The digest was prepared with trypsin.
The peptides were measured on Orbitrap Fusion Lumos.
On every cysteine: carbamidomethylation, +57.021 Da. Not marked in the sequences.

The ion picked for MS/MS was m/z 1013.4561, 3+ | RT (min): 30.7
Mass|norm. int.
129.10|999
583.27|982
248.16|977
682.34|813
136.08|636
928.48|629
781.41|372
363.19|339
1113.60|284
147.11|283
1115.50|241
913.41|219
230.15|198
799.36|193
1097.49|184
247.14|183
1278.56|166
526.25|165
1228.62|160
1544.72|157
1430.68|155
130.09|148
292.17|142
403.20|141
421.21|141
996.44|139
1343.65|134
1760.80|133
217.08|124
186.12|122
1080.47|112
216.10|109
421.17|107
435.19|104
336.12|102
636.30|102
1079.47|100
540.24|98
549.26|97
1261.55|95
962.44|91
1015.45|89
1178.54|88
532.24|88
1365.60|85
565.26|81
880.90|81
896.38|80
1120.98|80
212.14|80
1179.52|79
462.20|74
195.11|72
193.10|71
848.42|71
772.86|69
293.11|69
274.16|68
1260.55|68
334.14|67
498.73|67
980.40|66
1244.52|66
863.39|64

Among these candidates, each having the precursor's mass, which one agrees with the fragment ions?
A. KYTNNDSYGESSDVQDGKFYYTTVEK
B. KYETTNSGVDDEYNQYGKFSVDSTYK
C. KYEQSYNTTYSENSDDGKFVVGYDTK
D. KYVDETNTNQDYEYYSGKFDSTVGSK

KYEQSYNTTYSENSDDGKFVVGYDTK (C).

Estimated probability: 99%
What each peak is: 129.10 y1-H2O, 130.09 y1-NH3, 136.08 imm. Y, 147.11 y1, 186.12 internal-GK, 216.10 internal-QS, 217.08 internal-SE, 230.15 y2-H2O, 247.14 internal-FV, 248.16 y2, 274.16 b2-H2O, 292.17 b2, 293.11 internal-YE, 336.12 internal-GYD, 363.19 y3, 403.20 b3-H2O, 421.17 internal-YEQ, 421.21 b3, 435.19 internal-VGYD, 498.73 b8-H2O²⁺, 526.25 y4, 532.24 b4-NH3, 549.26 b4, 565.26 y5-H2O, 583.27 y5, 636.30 b5, 682.34 y6, 772.86 y14²⁺, 781.41 y7, 799.36 b6, 880.90 y16²⁺, 896.38 b7-NH3, 913.41 b7, 928.48 y8, 962.44 y17²⁺, 996.44 b8-H2O, 1097.49 b9-H2O, 1113.60 y10, 1115.50 b9, 1228.62 y11, 1260.55 b10-H2O, 1261.55 b10-H2O iso1, 1278.56 b10, 1343.65 y12, 1365.60 b11, 1430.68 y13, 1544.72 y14, 1760.80 y16